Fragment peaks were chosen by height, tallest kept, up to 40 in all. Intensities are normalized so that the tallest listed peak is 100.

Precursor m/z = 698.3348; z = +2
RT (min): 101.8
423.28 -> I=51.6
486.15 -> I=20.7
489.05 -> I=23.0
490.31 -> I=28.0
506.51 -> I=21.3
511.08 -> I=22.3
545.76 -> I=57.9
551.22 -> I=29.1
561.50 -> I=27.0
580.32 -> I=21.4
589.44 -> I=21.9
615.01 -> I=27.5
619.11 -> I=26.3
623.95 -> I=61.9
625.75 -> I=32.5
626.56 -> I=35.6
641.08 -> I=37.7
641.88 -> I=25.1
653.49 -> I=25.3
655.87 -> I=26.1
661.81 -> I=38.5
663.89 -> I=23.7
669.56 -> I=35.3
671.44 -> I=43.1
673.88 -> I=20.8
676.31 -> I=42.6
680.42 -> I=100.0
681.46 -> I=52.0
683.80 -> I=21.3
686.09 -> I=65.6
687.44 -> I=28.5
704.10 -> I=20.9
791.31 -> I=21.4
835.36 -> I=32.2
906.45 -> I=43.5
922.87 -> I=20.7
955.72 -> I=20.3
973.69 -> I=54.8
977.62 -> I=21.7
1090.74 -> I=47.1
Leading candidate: QYMPWEAALSSL
Reliability: 60%
Other candidates: -
Precursor neutral mass: 1394.655 Da
Peaks accounted for:
| m/z | ion |
|---|---|
| 423.28 | b3 |
| 490.31 | y5 |
| 561.50 | y6 |
| 835.36 | b6 |
| 906.45 | b7 |
| 973.69 | y9 |
| 977.62 | b8 |
| 1090.74 | b9 |

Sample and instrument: The biological source of the sample is Homo sapiens. Experimental condition: strain: HUVEC; material: cells. The protease used was trypsin. Instrument = LTQ Orbitrap Elite; fragmentation = CID. Expect fragment mass errors of up to 0.5 m/z.